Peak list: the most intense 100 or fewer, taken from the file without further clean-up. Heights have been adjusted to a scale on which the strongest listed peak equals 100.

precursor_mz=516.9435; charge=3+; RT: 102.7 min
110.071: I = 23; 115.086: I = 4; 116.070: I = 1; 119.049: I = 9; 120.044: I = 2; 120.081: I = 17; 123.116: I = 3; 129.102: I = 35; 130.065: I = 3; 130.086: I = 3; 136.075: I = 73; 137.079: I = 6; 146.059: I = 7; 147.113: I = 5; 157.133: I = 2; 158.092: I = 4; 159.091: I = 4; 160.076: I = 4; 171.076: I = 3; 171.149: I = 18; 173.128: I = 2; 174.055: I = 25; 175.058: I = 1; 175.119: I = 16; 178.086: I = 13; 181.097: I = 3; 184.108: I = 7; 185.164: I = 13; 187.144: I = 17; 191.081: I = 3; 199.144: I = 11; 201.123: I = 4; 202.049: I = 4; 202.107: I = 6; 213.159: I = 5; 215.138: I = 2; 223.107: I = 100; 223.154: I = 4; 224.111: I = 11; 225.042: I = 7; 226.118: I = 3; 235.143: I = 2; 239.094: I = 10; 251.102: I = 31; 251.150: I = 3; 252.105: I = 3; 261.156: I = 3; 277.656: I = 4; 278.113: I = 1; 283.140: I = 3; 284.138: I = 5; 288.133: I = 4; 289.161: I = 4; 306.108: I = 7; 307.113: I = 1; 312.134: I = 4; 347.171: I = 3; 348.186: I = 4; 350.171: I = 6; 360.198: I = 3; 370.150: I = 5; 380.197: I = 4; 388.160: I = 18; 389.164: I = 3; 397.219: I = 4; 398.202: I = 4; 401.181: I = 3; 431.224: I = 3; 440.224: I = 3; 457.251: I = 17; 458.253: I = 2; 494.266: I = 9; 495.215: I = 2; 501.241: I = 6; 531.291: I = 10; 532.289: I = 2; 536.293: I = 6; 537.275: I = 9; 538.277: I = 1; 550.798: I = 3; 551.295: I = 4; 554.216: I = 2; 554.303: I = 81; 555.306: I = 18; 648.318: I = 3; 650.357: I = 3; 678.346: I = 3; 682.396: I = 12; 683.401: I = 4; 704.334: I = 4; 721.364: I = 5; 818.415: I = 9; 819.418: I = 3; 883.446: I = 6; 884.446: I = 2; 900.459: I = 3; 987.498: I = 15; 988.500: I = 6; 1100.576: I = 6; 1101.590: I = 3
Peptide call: SYVVLSW(diox)KPPGQR (0.90)
Theoretical neutral mass: 1547.8096 Da; Matched intensity: 59%; Cleavages seen: 10 of 12; From protein: Myomesin-1 (Myom1, Q62234); Location: 632-644; Species: Mus musculus; Precursor neutral mass: 1547.809 Da; Order not fixed by the main ion series: S1-Y2, G11-Q12
Ions assigned: 136.075 = imm. Y, 137.079 = imm. Y isotope, 158.092 = y1-NH3+, 159.091 = imm. W, 171.149 = internal-VV-CO, 173.128 = internal-LS-CO, 175.119 = y1+, 185.164 = internal-VL-CO, 199.144 = internal-VV, 201.123 = internal-LS, 213.159 = internal-VL, 223.107 = a2+, 224.111 = a2+ isotope, 251.102 = b2+, 252.105 = b2+ isotope, 277.656 = y5++, 278.113 = internal-SW(diox)-CO, 283.140 = internal-PGQ, 306.108 = internal-SW(diox), 307.113 = internal-SW(diox) isotope, 347.171 = internal-W(diox)K, 350.171 = b3+, 360.198 = y3+, 431.224 = b4-H2O+, 440.224 = y4-NH3+, 457.251 = y4+, 458.253 = y4+ isotope, 537.275 = y5-NH3+, 538.277 = y5-NH3+ isotope, 550.798 = y9++, 554.303 = y5+, 555.306 = y5+ isotope, 682.396 = y6+, 683.401 = y6+ isotope, 883.446 = y7-NH3+, 884.446 = y7-NH3+ isotope, 900.459 = y7+, 987.498 = y8+, 988.500 = y8+ isotope, 1100.576 = y9+

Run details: The sample originates from Mus musculus. Conditions of this sample: material: quadriceps muscle; genotype: CARM1 muscle knockout; extract: monomethyl arginine immunoaffinity enrichment. Protease for the digest: trypsin. Fragmentation was carried out by HCD, with Q Exactive HF as the instrument.